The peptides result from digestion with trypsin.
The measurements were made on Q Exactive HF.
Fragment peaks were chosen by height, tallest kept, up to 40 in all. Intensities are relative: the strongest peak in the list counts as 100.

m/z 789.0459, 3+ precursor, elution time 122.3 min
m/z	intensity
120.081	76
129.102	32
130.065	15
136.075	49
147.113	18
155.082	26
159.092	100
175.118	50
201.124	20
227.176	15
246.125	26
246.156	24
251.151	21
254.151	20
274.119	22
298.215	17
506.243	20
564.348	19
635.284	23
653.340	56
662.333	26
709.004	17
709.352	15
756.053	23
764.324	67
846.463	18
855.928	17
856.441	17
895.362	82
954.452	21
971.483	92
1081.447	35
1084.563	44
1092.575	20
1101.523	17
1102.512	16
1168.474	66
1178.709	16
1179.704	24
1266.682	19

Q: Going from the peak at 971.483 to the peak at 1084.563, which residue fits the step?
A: Spacing 113.080 -> leucine or isoleucine (L/I), residue mass 113.084.

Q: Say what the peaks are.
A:
Y immonium	136.08
W immonium	159.09
y1+	175.12
internal LS	201.12
internal LL	227.18
internal SW-CO	246.13
y2+	246.16
b2+	251.15
internal SW	274.12
y4+	506.24
b5+	564.35
y5+	635.28
y6+	764.32
y7+	895.36
b8+	971.48
y8+	1081.45
b9+	1084.56
y9+	1168.47
b11-H2O+	1266.68

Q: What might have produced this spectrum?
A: HLVLTYEDLLSWMEEMEAR, high, 99%

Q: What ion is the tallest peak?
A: The ion observed at m/z 159.092 is W immonium. It represents the immonium ion of tryptophan.

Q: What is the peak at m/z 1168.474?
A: Peak m/z 1168.474 -> y9+: the last 9 residues (SWMEEMEAR), charge 1+.